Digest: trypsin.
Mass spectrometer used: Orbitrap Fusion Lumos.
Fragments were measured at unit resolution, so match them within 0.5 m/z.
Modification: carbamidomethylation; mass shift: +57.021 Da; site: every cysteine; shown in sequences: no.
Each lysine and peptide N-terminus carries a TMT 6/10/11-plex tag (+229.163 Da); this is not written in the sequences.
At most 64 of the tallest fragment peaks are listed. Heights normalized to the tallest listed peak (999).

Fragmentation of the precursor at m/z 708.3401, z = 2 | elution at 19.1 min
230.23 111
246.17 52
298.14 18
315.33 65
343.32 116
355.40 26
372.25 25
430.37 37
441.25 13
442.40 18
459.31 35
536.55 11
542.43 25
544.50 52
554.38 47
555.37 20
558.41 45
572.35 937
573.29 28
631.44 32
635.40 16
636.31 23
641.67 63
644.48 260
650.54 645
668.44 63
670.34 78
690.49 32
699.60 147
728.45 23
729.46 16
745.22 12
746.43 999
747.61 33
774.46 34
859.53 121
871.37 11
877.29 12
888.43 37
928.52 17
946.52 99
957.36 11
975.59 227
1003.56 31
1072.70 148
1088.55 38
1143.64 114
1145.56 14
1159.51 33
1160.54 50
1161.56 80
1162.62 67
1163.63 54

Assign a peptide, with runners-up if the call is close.
1. ISNSDLSGS[+79.9663]AR | 0.99

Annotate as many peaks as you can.
230.23 [y5-98^2]; 246.17 [y2]; 343.32 [b1]; 372.25 [y4-98]; 430.37 [b2]; 459.31 [y5-98]; 544.50 [b3]; 572.35 [y6-98]; 573.29 [y6-98+i]; 631.44 [b4]; 670.34 [y6]; 699.60 [precursor-18^2]; 728.45 [b5-18]; 746.43 [b5]; 747.61 [b5+i]; 774.46 [y8-98]; 859.53 [b6]; 888.43 [y9-98]; 928.52 [b7-18]; 946.52 [b7]; 975.59 [y10-98 or a8]; 1003.56 [b8]; 1072.70 [b9-98]; 1143.64 [b10-98]

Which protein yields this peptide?
Homeobox protein cut-like 1 (CUX1, P39880), residues 401 to 411.

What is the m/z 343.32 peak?
m/z 343.32 is identified as b1, representing the first residue (I), charge 1+.

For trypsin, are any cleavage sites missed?
There are none.

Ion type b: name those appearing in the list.
b1, b2, b3, b4, b5, b6, b7 and b8.